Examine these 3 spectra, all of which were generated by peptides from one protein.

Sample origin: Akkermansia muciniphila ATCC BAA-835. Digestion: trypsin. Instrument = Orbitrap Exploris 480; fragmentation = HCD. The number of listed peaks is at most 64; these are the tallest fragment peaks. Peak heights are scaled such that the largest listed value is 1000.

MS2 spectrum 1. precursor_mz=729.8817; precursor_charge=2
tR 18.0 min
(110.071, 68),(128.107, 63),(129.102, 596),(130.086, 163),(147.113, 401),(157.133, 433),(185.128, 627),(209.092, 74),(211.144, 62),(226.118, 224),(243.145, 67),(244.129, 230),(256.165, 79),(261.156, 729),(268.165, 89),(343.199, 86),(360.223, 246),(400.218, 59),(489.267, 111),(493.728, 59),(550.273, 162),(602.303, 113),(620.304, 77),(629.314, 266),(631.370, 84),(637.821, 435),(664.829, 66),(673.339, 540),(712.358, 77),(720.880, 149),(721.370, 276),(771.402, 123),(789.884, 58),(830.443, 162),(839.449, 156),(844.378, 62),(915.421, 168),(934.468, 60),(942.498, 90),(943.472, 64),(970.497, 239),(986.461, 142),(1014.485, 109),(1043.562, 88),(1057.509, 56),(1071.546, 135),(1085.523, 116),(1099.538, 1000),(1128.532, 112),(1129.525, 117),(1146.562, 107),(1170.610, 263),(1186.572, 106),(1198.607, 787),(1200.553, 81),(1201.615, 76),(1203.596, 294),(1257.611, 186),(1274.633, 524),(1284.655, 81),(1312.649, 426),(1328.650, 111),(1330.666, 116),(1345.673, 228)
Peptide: IAAGCGRPLMEVNK
ID confidence: 0.99
Fragment matches:
m/z 1099.538: b11
m/z 1198.607: b12
m/z 261.156: y2
m/z 185.128: b2
m/z 129.102: y1-H2O
m/z 673.339: y13 2+
m/z 1274.633: y12
m/z 637.821: y12 2+
m/z 157.133: a2
m/z 1312.649: b13
m/z 147.113: y1
m/z 1203.596: y11
m/z 721.370: precursor-NH3 2+
m/z 629.314: b7
m/z 1170.610: a12
m/z 360.223: y3
m/z 970.497: b10
m/z 244.129: y2-NH3
m/z 1345.673: y13
m/z 1257.611: y12-NH3
m/z 130.086: y1-NH3
m/z 550.273: b11 2+
m/z 830.443: y7
m/z 839.449: b9
m/z 720.880: precursor-H2O 2+
m/z 1071.546: a11
m/z 602.303: y11 2+
m/z 1328.650: y13-NH3
m/z 489.267: y4
m/z 1186.572: y11-NH3
m/z 942.498: a10
m/z 1043.562: y9
m/z 343.199: y3-NH3
m/z 1284.655: a13
m/z 256.165: b3
m/z 620.304: y5
m/z 243.145: y2-H2O
m/z 664.829: y13-NH3 2+
m/z 211.144: internal-PL

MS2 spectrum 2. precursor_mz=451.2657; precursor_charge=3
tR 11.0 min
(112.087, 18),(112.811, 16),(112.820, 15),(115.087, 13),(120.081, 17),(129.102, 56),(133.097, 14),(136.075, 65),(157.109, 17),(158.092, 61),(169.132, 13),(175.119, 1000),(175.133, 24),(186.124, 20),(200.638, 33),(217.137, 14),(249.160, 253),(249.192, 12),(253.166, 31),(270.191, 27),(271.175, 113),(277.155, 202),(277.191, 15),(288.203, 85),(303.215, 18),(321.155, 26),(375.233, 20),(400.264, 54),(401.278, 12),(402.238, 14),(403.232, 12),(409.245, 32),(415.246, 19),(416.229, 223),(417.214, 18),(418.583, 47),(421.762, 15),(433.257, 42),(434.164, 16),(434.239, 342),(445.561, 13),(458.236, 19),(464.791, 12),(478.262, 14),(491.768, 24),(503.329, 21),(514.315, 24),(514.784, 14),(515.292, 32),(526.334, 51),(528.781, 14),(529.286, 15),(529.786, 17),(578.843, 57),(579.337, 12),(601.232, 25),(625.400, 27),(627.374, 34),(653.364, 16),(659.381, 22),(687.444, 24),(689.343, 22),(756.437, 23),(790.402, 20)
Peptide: KQLPEGALDPKR
ID confidence: 0.90
Fragment matches:
m/z 175.119: y1
m/z 434.239: y8-H2O 2+
m/z 158.092: y1-NH3
m/z 400.264: y3
m/z 200.638: y3 2+
m/z 515.292: y4
m/z 491.768: y9 2+
m/z 756.437: y7
m/z 112.087: immonium R-NH3
m/z 303.215: y2
m/z 120.081: b2-H2O 2+
m/z 157.109: y1-H2O
m/z 653.364: b6

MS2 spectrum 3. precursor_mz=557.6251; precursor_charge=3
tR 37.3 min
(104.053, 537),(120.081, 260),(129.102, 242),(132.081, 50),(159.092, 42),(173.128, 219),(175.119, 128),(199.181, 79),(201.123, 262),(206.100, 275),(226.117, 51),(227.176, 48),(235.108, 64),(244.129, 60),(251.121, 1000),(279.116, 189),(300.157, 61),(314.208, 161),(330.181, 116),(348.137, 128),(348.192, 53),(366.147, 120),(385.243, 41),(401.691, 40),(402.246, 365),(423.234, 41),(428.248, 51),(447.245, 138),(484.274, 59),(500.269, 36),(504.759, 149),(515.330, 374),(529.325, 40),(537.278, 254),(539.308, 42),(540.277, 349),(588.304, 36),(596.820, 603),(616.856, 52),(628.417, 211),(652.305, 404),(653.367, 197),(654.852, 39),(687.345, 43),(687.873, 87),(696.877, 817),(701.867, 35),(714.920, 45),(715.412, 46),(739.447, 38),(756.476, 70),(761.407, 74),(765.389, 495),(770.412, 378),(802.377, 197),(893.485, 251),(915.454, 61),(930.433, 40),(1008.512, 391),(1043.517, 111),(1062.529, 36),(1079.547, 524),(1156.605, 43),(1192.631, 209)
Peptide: MFSLLADKLDNTFR
ID confidence: 0.99
Fragment matches:
m/z 251.121: a2
m/z 696.877: y12 2+
m/z 596.820: y10 2+
m/z 104.053: immonium M
m/z 1079.547: y9
m/z 765.389: y6
m/z 652.305: y5
m/z 1008.512: y8
m/z 770.412: y13 2+
m/z 540.277: y9 2+
m/z 201.123: internal-SL
m/z 120.081: immonium F
m/z 537.278: y4
m/z 893.485: y7
m/z 173.128: internal-SL-CO
m/z 1192.631: y10
m/z 653.367: y11 2+
m/z 279.116: b2
m/z 314.208: internal-SLL
m/z 504.759: y8 2+
m/z 447.245: y7 2+
m/z 175.119: y1
m/z 348.137: b3-H2O
m/z 366.147: b3
m/z 330.181: internal-FSL-H2O
m/z 687.873: y12-H2O 2+
m/z 199.181: internal-LL-CO
m/z 761.407: y13-H2O 2+
m/z 235.108: internal-FS
m/z 300.157: internal-LAD
m/z 244.129: internal-DK
m/z 348.192: internal-FSL
m/z 428.248: internal-LADK
m/z 227.176: internal-LL
m/z 423.234: y3
m/z 385.243: internal-SLLA
m/z 1062.529: y9-NH3
m/z 588.304: y10-NH3 2+
Probable co-eluting peptide: IKDCGGIDLQILGIGR (3+, m/z 557.65): y4 402.246, y5 515.330, y6 628.417, b7 687.345, y7 756.476, b8 802.377, b10 1043.517, b11 1156.605

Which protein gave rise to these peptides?
Signal recognition particle protein (ffh, B2UPS9).

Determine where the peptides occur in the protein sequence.
MFSLLADKLDNTFR (1-14), KQLPEGALDPKR (359-370), IAAGCGRPLMEVNK (400-413).

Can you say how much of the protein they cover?
In residues: 40 of 479, or 8%.